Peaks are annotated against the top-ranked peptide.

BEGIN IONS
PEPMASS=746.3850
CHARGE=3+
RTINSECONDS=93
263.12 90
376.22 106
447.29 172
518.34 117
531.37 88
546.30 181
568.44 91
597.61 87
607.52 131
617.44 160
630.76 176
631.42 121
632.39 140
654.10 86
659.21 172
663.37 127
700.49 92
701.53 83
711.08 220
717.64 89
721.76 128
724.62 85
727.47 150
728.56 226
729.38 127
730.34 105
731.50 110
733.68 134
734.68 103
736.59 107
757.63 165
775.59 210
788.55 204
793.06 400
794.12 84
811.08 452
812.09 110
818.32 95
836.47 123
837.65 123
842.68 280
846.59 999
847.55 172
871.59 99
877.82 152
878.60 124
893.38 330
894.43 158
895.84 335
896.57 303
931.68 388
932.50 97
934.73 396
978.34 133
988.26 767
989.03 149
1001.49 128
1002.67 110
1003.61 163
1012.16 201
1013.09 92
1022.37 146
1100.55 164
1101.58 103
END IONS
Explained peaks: no ion series assigned
Call: unassigned
Precursor neutral mass: 2236.133 Da

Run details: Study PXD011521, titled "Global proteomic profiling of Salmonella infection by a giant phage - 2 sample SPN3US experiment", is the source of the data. Enzyme used for proteolysis: trypsin. MS/MS acquired on LTQ Orbitrap Velos. MS2 resolution: low (0.5 m/z tolerance).